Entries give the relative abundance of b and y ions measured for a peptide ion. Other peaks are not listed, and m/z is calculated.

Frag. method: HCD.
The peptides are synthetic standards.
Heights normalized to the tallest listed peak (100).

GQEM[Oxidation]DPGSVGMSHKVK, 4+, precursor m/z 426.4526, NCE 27
147.113 61 y1
186.087 48 b2
246.181 15 y2
295.837 10 y8(3+)
299.687 11 y5(2+)
315.130 21 b3
374.276 16 y3
376.206 60 y11(3+)
393.718 100 y7(2+)
443.252 53 y8(2+)
462.165 16 b4
486.768 82 y9(2+)
511.335 12 y4
515.279 98 y10(2+)
549.261 8 y15(3+)
563.805 95 y11(2+)
577.192 82 b5
598.367 31 y5
621.319 10 y12(2+)
729.408 8 y6
731.266 14 b7
786.429 66 y7

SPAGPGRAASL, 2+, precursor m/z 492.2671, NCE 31
132.102 9 y1
185.092 41 b2
219.134 10 y2
256.129 20 b3
313.151 12 b4
336.195 9 y7(2+)
364.706 6 y8(2+)
383.204 8 b9(2+)
448.751 45 y10(2+)
574.331 6 y6
671.383 61 y7
728.405 100 y8
765.400 7 b9
799.442 98 y9
896.495 3 y10

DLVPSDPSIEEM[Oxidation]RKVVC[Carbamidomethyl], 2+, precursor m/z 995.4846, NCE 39
179.048 25 y1
229.118 100 b2
278.117 9 y2
328.187 5 b3
505.280 4 y4
633.813 2 y10(2+)
661.381 9 y5
682.339 10 y11(2+)
739.853 1 y12(2+)
808.417 4 y6
831.895 2 y14(2+)
906.464 5 b16(2+)
937.459 4 y7
1066.502 7 y8
1179.586 2 y9
1266.618 2 y10
1363.671 11 y11
1662.783 3 y14

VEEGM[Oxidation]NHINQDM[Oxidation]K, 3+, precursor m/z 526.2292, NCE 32
147.113 13 y1
229.118 84 b2
294.148 68 y2
358.161 3 b3
409.175 11 y3
451.213 4 y7(2+)
508.235 8 y8(2+)
537.234 8 y4
581.753 6 y9(2+)
610.263 48 y10(2+)
642.270 1 b11(2+)
651.277 33 y5
674.785 100 y11(2+)
739.306 67 y12(2+)
764.361 17 y6
813.320 2 b7
901.420 10 y7
1015.463 5 y8

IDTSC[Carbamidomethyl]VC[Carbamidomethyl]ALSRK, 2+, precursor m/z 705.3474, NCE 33
147.113 8 y1
229.118 42 b2
303.214 8 y2
330.166 14 b3
367.703 2 y6(2+)
390.246 24 y3
417.198 3 b4
497.252 16 y8(2+)
503.330 17 y4
540.768 21 y9(2+)
574.367 28 y5
577.229 3 b5
591.292 70 y10(2+)
648.805 41 y11(2+)
676.297 3 b6
734.398 100 y6
833.466 51 y7
907.365 3 b8
993.497 47 y8
1080.529 43 y9
1181.577 29 y10
1296.604 24 y11

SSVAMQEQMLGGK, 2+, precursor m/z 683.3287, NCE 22
147.113 3 y1
175.071 9 b2
204.134 18 y2
261.156 67 y3
274.140 37 b3
345.177 61 b4
374.240 22 y4
476.217 29 b5
505.280 21 y5
511.244 16 y9(2+)
546.762 19 y10(2+)
596.297 55 y11(2+)
604.276 16 b6
633.339 26 y6
639.813 3 y12(2+)
733.319 11 b7
762.381 50 y7
861.377 8 b8
890.440 100 y8
992.418 13 b9
1021.481 87 y9
1092.518 90 y10
1105.502 20 b10
1162.523 3 b11
1191.586 2 y11

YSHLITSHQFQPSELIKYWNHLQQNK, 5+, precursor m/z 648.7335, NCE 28
147.113 21 y1
251.103 25 b2
261.156 14 y2
315.682 9 y5(2+)
384.212 22 y6(2+)
388.162 67 b3
389.214 11 y3
441.233 3 y7(2+)
448.223 9 b11(3+)
453.570 18 y10(3+)
470.238 35 b8(2+)
491.265 15 y11(3+)
501.246 42 b4
509.584 7 b13(3+)
517.273 47 y4
528.960 33 y12(3+)
534.267 86 b9(2+)
534.273 86 y8(2+)
590.293 12 b15(3+)
607.801 33 b10(2+)
614.330 21 b5
615.804 72 y9(2+)
627.988 8 b16(3+)
630.357 48 y5
633.336 100 y15(3+)
670.686 39 b17(3+)
671.831 88 b11(2+)
679.852 78 y10(2+)
715.377 11 b6
720.357 7 b12(2+)
725.041 17 b18(3+)
725.044 17 y17(3+)
736.394 44 y11(2+)
763.873 11 b13(2+)
767.416 18 y6
792.936 17 y12(2+)
802.409 11 b7
828.394 28 b14(2+)
842.428 18 y20(3+)
857.457 19 y13(2+)
876.110 11 y21(3+)
881.459 12 y7
884.936 19 b15(2+)
900.973 13 y14(2+)
939.468 11 b8
941.478 21 b16(2+)
949.500 74 y15(2+)
1005.526 7 b17(2+)
1013.529 8 y16(2+)
1067.527 9 b9
1067.538 9 y8
1230.601 7 y9
1342.654 11 b11

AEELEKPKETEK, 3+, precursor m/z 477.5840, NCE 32
147.113 20 y1
201.087 67 b2
276.155 5 y2
330.130 10 b3
366.200 8 y6(2+)
377.203 11 y3
430.248 21 y7(2+)
443.214 2 b4
494.769 14 y8(2+)
506.246 8 y4
551.311 46 y9(2+)
615.832 100 y10(2+)
634.341 4 y5
680.354 36 y11(2+)
731.393 67 y6
859.488 18 y7
988.531 11 y8
1101.615 2 y9

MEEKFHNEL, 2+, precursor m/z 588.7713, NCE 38
132.102 20 y1
261.090 100 b2
375.187 7 y3
390.133 18 b3
394.208 7 y6(2+)
401.681 10 b6(2+)
458.703 14 b7(2+)
512.246 76 y4
518.228 6 b4
523.224 11 b8(2+)
659.315 27 y5
665.296 21 b5
787.410 20 y6
802.355 19 b6
916.452 21 y7
1045.495 16 y8

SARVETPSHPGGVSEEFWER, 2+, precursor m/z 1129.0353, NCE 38
159.076 7 b2
175.119 78 y1
315.178 20 b3
490.241 13 y3
543.289 45 b5
637.309 39 y4
638.326 7 b13(2+)
644.336 11 b6
766.352 27 y5
807.371 6 y14(2+)
810.884 23 b16(2+)
965.480 58 b9
1041.979 12 b19(2+)
1292.591 100 y11
1516.682 10 y13

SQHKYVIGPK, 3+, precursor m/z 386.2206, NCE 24
147.113 14 y1
207.639 6 y4(2+)
216.098 17 b2
241.130 4 b4(2+)
244.166 20 y2
257.173 1 y5(2+)
301.187 68 y3
322.661 20 b5(2+)
338.705 5 y6(2+)
353.157 9 b3
372.195 32 b6(2+)
402.753 12 y7(2+)
414.271 78 y4
428.737 12 b7(2+)
457.248 20 b8(2+)
471.282 100 y8(2+)
481.252 11 b4
505.775 5 b9(2+)
513.340 28 y5
535.311 2 y9(2+)
644.315 18 b5
676.403 23 y6
743.383 16 b6
804.498 8 y7
856.468 2 b7
913.489 3 b8

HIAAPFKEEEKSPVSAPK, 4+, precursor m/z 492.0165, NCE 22
147.113 5 y1
244.166 10 y2
251.150 13 b2
299.682 24 y6(2+)
315.203 2 y3
343.198 16 y7(2+)
393.224 11 b4
402.235 5 y4
407.245 2 y8(2+)
456.570 12 b12(3+)
471.766 8 y9(2+)
488.921 4 b13(3+)
492.596 100 y13(3+)
501.303 5 y5
521.944 4 b14(3+)
524.947 8 y14(3+)
536.288 3 y10(2+)
572.305 11 y16(3+)
574.633 3 b16(3+)
576.788 7 b10(2+)
598.356 15 y6
600.809 8 y11(2+)
610.000 6 y17(3+)
637.346 5 b6
640.835 24 b11(2+)
684.351 12 b12(2+)